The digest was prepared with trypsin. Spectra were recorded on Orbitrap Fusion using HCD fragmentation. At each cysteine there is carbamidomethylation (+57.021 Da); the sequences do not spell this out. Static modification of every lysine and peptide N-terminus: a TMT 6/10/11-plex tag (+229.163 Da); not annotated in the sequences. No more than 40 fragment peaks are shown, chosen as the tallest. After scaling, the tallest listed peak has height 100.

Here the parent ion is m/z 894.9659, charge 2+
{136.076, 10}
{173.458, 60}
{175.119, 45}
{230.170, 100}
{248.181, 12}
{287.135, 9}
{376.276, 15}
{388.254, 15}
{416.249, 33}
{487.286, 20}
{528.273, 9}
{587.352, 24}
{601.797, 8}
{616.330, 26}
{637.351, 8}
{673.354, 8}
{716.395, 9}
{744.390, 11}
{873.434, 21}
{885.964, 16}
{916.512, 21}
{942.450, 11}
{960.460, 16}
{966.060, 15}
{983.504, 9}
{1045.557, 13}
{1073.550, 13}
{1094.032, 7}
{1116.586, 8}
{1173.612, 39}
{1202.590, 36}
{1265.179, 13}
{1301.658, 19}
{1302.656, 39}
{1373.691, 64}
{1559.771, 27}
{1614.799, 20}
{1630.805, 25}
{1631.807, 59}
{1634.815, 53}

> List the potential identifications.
{"WAEGAESLEVLAER": "high"}

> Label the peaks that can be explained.
y1 at 175.119, tag ion at 230.170, y2-NH3 at 287.135, a1 at 388.254, b1 at 416.249, b2 at 487.286, y5 at 587.352, b3 at 616.330, b4 at 673.354, y6 at 716.395, b5 at 744.390, b6 at 873.434, precursor-H2O++ at 885.964, y8 at 916.512, b7-H2O at 942.450, b7 at 960.460, y9 at 1045.557, b8 at 1073.550, y10 at 1116.586, y11 at 1173.612, b9 at 1202.590, b10 at 1301.658, y12 at 1302.656, y13 at 1373.691

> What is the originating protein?
[F-actin]-monooxygenase MICAL1 (MICAL1, Q8TDZ2), residues 423 to 436.

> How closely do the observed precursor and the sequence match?
A theoretical m/z of 894.9701 puts the error at -4.7 ppm.

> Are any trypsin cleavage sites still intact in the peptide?
Zero missed sites.